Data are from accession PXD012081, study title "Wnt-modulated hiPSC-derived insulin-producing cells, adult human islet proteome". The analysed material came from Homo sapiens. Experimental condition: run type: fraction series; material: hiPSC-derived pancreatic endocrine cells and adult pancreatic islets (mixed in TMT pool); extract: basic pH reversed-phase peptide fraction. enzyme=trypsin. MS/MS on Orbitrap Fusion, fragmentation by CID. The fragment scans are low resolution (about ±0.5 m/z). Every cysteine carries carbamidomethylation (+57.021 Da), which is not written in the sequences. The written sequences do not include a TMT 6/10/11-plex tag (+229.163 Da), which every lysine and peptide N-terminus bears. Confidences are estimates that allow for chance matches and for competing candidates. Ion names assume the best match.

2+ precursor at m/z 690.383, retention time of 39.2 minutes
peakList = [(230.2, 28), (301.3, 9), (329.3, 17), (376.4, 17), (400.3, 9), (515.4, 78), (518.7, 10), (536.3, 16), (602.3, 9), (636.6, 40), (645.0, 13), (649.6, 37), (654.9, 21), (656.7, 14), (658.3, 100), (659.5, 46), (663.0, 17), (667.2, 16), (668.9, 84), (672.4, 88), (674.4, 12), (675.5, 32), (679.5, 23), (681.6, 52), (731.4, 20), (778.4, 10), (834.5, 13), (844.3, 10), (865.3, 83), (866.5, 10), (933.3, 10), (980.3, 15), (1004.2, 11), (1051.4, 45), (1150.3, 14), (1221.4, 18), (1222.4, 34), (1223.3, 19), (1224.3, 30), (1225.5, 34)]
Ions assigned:
376.4 → y1 +K
536.3 → y2 +C
649.6 → y3 +L
778.4 → y4 +E
1051.4 → y7 +ADS
329.3 → b1 +V
400.3 → b2 +A
515.4 → b3 +D
602.3 → b4 +S
731.4 → b5 +E
301.3 → a1
681.6 → precursor-H2O^2
Top hit: VADSELCK
Chance of being right: 0.99
Mods: only the fixed ones | Theoretical neutral mass: 1378.7532 Da | Intensity explained: 27% | Protein: Protein CIP2A (CIP2A, Q8TCG1) | Location: 466-473 | Residues the ladder does not order: none